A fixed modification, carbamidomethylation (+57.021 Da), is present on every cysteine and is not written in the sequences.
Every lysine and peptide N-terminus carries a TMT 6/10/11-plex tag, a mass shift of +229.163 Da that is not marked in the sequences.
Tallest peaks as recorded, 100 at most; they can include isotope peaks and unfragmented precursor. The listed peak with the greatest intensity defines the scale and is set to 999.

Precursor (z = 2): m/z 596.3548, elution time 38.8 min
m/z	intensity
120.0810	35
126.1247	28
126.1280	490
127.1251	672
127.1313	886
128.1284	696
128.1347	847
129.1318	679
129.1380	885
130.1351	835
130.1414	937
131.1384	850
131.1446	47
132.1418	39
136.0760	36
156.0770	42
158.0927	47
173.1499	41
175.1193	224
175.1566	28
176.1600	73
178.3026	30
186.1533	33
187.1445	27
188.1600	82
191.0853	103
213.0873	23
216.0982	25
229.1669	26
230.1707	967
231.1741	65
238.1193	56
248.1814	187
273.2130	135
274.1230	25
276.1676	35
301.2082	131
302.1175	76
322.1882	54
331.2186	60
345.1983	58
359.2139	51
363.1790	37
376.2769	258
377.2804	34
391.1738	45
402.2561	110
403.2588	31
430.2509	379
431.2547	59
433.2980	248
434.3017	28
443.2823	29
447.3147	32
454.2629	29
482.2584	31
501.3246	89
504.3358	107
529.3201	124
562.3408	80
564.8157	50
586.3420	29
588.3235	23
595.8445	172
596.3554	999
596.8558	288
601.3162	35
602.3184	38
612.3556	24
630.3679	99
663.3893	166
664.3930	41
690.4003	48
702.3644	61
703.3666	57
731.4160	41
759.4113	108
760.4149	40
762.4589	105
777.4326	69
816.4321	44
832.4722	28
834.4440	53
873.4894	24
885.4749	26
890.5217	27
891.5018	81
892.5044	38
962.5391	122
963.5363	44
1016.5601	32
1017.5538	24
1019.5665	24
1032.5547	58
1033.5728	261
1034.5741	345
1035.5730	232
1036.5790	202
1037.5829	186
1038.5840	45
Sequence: AEVTEGK (99%)
Chemical formula: C46[13C]8H92N10[15N]2O17
Monoisotopic mass: 1190.6912 Da
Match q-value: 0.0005
Source protein: G protein-regulated inducer of neurite outgrowth 1 (Gprin1, Q3UNH4)
Location: 452-458
Observed mass: 1190.695 Da
Peak labels:
596.36	precursor^2+
230.17	cleaved tag
130.14	reporter ion
127.13	reporter ion
129.14	reporter ion
131.14	reporter ion
128.13	reporter ion
130.14	reporter ion
128.13	reporter ion
129.13	reporter ion
127.13	reporter ion
126.13	reporter ion
430.25	b(2)
596.86	precursor^2+ 13C
376.28	y(1)
433.30	y(2)
663.39	y(4)
273.21	a(1)
301.21	b(1)
529.32	b(3)
402.26	a(2)
759.41	b(5)
762.46	y(5)
630.37	b(4)
501.32	a(3)
891.50	y(6)
562.34	y(3)
231.17	cleaved tag 13C
431.25	b(2) 13C
131.14	reporter ion
816.43	b(6)
731.42	a(5)
664.39	y(4) 13C
760.41	b(5) 13C
132.14	reporter ion 13C
892.50	y(6) 13C
377.28	y(1) 13C
403.26	a(2) 13C
126.12	reporter ion
434.30	y(2) 13C
612.36	b(4)-18
873.49	y(6)-18

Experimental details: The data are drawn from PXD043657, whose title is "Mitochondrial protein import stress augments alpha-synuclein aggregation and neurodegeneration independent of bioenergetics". The origin of the sample is Mus musculus. Sample details: material: spinal cord, Triton X-100 insoluble fraction; extract: 0.5% Triton X-100 insoluble fraction. Digestion of the proteins employed trypsin. Data acquired on Orbitrap Fusion Lumos.